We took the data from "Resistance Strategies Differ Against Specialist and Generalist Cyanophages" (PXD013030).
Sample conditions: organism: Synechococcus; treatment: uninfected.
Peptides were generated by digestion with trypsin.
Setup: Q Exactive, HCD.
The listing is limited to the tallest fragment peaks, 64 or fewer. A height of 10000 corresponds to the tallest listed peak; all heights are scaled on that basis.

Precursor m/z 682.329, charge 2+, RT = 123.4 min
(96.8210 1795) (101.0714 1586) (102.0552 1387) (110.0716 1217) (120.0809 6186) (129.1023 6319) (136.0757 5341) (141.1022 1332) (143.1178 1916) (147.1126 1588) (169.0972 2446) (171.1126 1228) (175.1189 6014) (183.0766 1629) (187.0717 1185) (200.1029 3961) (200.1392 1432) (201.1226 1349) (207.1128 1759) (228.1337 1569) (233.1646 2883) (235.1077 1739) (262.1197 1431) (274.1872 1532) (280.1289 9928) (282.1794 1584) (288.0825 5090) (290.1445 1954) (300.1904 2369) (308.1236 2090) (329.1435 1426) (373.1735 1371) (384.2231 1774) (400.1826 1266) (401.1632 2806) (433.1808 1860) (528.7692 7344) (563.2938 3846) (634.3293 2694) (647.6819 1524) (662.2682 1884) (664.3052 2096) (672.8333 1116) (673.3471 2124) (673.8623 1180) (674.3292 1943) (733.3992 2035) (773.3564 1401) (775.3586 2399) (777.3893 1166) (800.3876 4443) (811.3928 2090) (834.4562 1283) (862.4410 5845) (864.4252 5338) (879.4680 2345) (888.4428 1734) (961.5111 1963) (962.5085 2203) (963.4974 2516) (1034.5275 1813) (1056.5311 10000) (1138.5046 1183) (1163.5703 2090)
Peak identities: 175.1189 y1 +R; 290.1445 y2 +D; 662.2682 y5 +QED; 775.3586 y6 +L; 888.4428 y7 +L; 1056.5311 y9 +PA; 528.7692 y9^2+; 308.1236 b2 +[+57.0215]-SY; 280.1289 a2; 282.1794 int PAL; 101.0714 immonium Q; 102.0552 immonium E; 136.0757 immonium Y
Sequence: [+57.0215]-SYPALLQEDDR
Assignment confidence: toss-up
Neutral mass: 1362.643 Da